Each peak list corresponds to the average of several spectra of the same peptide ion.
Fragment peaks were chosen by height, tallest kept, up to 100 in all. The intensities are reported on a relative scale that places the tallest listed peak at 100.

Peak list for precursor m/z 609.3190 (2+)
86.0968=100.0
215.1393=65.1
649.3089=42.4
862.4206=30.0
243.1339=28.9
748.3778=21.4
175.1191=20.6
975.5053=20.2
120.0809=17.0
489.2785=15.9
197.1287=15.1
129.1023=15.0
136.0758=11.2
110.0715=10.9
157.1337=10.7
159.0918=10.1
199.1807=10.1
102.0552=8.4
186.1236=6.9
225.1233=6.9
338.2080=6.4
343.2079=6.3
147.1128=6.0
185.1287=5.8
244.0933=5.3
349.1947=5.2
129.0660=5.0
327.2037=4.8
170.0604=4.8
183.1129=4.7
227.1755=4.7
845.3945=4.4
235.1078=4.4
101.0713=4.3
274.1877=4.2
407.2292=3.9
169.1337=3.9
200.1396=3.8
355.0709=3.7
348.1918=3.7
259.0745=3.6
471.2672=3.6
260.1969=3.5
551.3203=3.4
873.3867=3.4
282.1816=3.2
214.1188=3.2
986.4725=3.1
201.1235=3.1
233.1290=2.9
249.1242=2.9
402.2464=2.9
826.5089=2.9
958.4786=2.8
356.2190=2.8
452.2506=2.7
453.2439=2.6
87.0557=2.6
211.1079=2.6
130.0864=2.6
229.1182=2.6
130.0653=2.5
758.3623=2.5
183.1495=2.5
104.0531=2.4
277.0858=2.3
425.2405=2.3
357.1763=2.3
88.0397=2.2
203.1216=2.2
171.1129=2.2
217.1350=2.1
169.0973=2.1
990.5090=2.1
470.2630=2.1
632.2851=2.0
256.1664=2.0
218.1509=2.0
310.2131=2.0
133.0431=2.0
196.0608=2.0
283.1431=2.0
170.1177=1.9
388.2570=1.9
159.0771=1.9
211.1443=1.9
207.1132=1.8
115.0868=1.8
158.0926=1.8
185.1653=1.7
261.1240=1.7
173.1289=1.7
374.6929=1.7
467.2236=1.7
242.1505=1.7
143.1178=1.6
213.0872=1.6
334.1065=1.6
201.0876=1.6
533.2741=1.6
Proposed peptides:
  EILNVC[Carbamidomethyl]SQVR | high, 99%
PTMs: carbamidomethylation on C6; Chemical formula: C50H88N16O17S; Calculated monoisotopic mass: 1216.6234 Da; Share of listed intensity explained: 63%; Cleavages seen: 8 of 9; Protein: Magnesium-transporting ATPase, P-type 1 (mgtA, P0ABB8); Taxon: Escherichia coli; Stretches of unproven order: E1-I2
Ions assigned: [(175.1191, "y1"), (274.1877, "y2"), (402.2464, "y3"), (489.2785, "y4"), (649.3089, "y5"), (748.3778, "y6"), (374.6929, "y6++"), (862.4206, "y7"), (975.5053, "y8"), (243.1339, "b2"), (356.2190, "b3"), (470.2630, "b4"), (158.0926, "y1-NH3"), (471.2672, "y4-H2O"), (632.2851, "y5-NH3"), (845.3945, "y7-NH3"), (958.4786, "y8-NH3"), (225.1233, "b2-H2O"), (338.2080, "b3-H2O"), (452.2506, "b4-H2O"), (551.3203, "b5-H2O"), (102.0552, "a1"), (215.1393, "a2"), (186.1236, "int(NV-CO)"), (199.1807, "int(IL-CO)"), (214.1188, "int(NV)"), (227.1755, "int(IL)"), (327.2037, "int(LNV)"), (86.0968, "Imm-L/I"), (87.0557, "Imm-N"), (101.0713, "Imm-Q"), (133.0431, "Imm-C(cam)")]

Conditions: The sample was sourced from Escherichia coli. Tandem mass spectra were obtained by HCD.